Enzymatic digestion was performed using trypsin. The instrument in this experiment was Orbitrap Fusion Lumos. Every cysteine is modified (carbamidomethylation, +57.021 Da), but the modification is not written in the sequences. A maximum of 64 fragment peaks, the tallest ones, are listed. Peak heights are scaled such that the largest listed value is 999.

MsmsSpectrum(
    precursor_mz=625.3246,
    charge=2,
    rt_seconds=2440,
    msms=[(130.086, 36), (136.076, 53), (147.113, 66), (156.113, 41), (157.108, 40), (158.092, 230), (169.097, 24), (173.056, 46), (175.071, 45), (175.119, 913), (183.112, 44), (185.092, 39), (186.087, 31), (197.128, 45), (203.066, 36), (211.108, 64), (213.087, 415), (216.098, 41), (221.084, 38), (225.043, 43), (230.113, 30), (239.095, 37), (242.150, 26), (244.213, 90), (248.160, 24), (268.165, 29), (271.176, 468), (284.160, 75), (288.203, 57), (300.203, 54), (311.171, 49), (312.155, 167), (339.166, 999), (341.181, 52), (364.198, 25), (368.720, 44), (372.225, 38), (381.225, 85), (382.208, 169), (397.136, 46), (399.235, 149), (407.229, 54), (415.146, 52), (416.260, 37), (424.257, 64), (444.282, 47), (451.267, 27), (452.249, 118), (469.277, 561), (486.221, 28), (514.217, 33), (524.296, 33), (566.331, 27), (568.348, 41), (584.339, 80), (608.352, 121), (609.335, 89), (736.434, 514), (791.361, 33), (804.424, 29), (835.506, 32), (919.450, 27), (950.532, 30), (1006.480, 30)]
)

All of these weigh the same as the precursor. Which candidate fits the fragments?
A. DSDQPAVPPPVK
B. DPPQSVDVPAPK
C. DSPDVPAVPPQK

C, i.e. DSPDVPAVPPQK.

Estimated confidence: 0.99
Fragment matches: 147.113 y1, 372.225 y3, 469.277 y4, 568.348 y5, 736.434 y7, 368.720 y7++, 835.506 y8, 950.532 y9, 524.296 y10++, 203.066 b2, 415.146 b4, 514.217 b5, 130.086 y1-NH3, 451.267 y4-H2O, 452.249 y4-NH3, 397.136 b4-H2O, 175.071 a2, 486.221 a5, 268.165 VPA internal, 312.155 PDV internal